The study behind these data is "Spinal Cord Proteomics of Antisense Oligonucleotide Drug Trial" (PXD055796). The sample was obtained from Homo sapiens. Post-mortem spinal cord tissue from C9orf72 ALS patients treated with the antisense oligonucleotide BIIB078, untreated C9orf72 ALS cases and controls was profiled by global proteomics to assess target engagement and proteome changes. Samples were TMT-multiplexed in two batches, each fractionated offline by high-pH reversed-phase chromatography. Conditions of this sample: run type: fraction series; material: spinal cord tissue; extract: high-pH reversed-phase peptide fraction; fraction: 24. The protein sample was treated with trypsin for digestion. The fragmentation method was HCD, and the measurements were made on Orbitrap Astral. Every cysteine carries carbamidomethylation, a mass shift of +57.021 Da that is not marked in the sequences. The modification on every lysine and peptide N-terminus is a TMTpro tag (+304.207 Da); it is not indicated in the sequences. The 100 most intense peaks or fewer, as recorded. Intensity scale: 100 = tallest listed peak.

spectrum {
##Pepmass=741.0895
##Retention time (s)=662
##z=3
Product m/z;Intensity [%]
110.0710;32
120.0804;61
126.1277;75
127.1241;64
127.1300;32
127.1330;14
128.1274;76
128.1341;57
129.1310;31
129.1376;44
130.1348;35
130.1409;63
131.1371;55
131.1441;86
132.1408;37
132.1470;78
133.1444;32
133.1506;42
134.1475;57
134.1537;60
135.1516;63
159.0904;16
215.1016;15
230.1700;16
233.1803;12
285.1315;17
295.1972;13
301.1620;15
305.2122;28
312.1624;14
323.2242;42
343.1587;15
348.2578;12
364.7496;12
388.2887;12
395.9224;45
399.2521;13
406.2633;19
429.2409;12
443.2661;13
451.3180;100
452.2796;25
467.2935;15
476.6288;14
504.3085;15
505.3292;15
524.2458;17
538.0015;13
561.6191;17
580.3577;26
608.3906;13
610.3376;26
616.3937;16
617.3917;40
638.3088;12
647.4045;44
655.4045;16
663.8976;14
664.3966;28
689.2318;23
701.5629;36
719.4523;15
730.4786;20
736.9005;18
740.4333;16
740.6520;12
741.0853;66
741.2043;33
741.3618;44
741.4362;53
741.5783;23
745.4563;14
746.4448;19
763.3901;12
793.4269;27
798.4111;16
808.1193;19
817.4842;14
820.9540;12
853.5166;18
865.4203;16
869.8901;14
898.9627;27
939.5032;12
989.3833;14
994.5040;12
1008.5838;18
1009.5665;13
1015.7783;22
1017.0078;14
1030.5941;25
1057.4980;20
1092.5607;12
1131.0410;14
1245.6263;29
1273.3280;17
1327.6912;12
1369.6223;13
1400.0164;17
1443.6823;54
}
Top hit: AQIINDAFNLASAHK - high
Modified residues: only the fixed ones; Formula: C87[13C]14H163N23[15N]4O28; Calculated monoisotopic mass: 2220.2512 Da; Matched intensity: 51%; Protein: Aminopeptidase N (ANPEP, P15144); Precursor neutral mass: 2220.247 Da; Residues the ladder does not order: A1-Q2, N5-A7, F8-L10, S12-H14
Matched peaks:
mz,ion
110.0710,immonium H
120.0804,immonium F
126.1277,reporter
127.1241,reporter
127.1300,reporter
127.1330,reporter
128.1274,reporter
128.1341,reporter
129.1310,reporter
129.1376,reporter
130.1348,reporter
130.1409,reporter
131.1371,reporter
131.1441,reporter
132.1408,reporter
132.1470,reporter
133.1444,reporter
133.1506,reporter
134.1475,reporter
134.1537,reporter
135.1516,reporter
305.2122,whole tag
348.2578,a1
451.3180,y1
504.3085,b2
617.3917,b3
730.4786,b4
741.0853,precursor+++
746.4448,y4
817.4842,y5
1030.5941,b7